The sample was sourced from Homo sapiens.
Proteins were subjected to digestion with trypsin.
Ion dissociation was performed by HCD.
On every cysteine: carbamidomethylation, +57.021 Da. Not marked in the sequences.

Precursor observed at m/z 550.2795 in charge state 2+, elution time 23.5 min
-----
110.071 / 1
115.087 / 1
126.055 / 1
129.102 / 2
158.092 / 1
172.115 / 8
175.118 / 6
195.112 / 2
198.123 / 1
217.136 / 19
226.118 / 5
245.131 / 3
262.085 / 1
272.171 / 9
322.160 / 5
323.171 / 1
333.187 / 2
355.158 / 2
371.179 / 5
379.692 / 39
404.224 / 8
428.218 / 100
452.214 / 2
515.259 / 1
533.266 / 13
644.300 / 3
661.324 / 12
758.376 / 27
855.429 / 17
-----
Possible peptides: {"MIPPQEASAR": "very strong, 99%"}
Chemical formula: C46H78N14O15S
Theoretical neutral mass: 1098.5492 Da
Mass error: -4.3 ppm
Backbone bonds with an ion: 7 of 9
Taxon: Homo sapiens
Neutral mass: 1098.544 Da
Residues the ladder does not order: M1-I2, S8-A9
Peaks accounted for:
-----
110.071 / 1 "none"
115.087 / 1 "none"
126.055 / 1 "none"
129.102 / 2 "none"
158.092 / 1 "y1-NH3"
172.115 / 8 "none"
175.118 / 6 "y1"
195.112 / 2 "int(PP)"
198.123 / 1 "int(PQ-CO)"
217.136 / 19 "a2"
226.118 / 5 "int(PQ)"
245.131 / 3 "b2"
262.085 / 1 "none"
272.171 / 9 "none"
322.160 / 5 "y6-H2O++"
323.171 / 1 "int(PPQ)"
333.187 / 2 "y3"
355.158 / 2 "int(PQE)"
371.179 / 5 "y7-NH3++"
379.692 / 39 "y7++"
404.224 / 8 "y4"
428.218 / 100 "y8++"
452.214 / 2 "int(PPQE)"
515.259 / 1 "y5-H2O"
533.266 / 13 "y5"
644.300 / 3 "y6-NH3"
661.324 / 12 "y6"
758.376 / 27 "y7"
855.429 / 17 "y8"
-----